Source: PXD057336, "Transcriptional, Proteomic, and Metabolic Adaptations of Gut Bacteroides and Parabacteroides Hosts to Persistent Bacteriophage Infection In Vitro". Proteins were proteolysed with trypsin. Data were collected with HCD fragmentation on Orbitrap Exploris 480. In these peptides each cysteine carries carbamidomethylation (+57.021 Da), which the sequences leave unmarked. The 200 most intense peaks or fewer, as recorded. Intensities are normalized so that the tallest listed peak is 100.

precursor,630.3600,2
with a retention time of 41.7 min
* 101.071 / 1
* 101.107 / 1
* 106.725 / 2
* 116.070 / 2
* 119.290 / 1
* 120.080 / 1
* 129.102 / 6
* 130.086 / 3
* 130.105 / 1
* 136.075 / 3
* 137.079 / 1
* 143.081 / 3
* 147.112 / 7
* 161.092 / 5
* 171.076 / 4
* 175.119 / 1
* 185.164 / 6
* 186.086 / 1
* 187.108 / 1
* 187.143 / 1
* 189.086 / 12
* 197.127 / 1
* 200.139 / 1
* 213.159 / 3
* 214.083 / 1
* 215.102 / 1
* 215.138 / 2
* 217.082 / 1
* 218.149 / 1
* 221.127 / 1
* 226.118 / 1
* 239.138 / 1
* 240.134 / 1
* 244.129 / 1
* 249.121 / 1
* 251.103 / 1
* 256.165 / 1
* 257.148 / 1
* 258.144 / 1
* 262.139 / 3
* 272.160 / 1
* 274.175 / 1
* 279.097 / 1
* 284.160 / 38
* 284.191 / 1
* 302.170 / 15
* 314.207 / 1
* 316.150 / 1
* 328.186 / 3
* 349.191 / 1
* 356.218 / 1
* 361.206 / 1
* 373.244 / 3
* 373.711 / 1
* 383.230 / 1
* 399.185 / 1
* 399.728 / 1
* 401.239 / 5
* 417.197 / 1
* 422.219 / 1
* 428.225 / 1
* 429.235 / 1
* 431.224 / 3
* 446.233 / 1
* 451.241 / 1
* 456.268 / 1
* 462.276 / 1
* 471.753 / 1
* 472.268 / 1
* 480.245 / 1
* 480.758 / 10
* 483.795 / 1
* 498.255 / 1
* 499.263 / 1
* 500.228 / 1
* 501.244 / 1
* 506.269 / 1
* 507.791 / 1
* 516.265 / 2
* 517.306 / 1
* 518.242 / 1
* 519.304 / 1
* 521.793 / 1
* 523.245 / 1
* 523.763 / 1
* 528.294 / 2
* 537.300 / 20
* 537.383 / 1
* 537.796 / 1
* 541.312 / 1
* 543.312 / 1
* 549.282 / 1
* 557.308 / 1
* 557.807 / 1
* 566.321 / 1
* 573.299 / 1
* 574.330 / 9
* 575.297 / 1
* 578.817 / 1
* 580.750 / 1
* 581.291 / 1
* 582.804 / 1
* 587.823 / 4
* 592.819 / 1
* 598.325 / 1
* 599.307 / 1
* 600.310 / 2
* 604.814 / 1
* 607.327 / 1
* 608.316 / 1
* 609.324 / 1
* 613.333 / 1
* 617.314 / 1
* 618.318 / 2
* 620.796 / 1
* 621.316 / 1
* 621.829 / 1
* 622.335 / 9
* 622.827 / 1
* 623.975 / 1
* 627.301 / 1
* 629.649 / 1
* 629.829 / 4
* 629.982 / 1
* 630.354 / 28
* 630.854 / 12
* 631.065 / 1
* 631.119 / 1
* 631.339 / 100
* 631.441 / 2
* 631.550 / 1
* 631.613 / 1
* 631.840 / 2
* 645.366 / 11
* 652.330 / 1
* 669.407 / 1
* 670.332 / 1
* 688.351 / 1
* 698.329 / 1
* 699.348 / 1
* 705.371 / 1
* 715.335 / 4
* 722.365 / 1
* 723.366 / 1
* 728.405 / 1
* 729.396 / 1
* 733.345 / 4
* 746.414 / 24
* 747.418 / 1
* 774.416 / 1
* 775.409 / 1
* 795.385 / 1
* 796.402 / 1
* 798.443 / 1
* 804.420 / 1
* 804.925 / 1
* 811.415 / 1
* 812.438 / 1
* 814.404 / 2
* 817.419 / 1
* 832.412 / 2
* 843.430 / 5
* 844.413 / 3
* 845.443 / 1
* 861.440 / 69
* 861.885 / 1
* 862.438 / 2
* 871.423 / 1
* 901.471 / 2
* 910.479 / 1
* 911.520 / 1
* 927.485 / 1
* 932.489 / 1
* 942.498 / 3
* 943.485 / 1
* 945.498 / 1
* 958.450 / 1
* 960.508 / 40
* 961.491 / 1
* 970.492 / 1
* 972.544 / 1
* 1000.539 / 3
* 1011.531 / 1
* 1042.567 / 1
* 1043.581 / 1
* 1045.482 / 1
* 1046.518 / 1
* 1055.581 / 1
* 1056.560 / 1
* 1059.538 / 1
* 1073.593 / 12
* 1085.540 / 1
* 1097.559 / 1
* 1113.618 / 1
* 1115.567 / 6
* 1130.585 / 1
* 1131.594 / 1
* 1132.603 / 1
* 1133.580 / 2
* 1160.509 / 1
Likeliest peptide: RAAELKEIMAK
Estimated probability: 90%
Formula: C54H98N16O16S | Calculated monoisotopic mass: 1258.7067 Da | Residues the ladder does not order: R1-E4
Peaks accounted for:
m/z 101.107: K immonium
m/z 129.102: y1-H2O
m/z 130.086: y1-NH3
m/z 130.105: y1-H2O 13C
m/z 147.112: y1
m/z 200.139: y2-H2O
m/z 218.149: y2
m/z 349.191: y3
m/z 399.728: b7++
m/z 428.225: b4
m/z 456.268: b8++
m/z 462.276: y4
m/z 472.268: y8-H2O++
m/z 507.791: y9-H2O++
m/z 521.793: b9++
m/z 541.312: b5
m/z 557.308: b10++
m/z 557.807: b10++ 13C
m/z 573.299: y5-H2O
m/z 669.407: b6
m/z 798.443: b7
m/z 911.520: b8
m/z 1042.567: b9
Likely interfering peptide: STLVDTAGRVDK, 2+, precursor 631.34. Ions: b2 189.086, y2 262.139, b3 302.170, y3 361.206, b4 401.239, b5 516.265, y4 517.306, y5 574.330, b6 617.314, y6 645.366, b7 688.351, y7 746.414, y8 861.440, b9 901.471, y9 960.508, b10 1000.539, y10 1073.593, b11 1115.567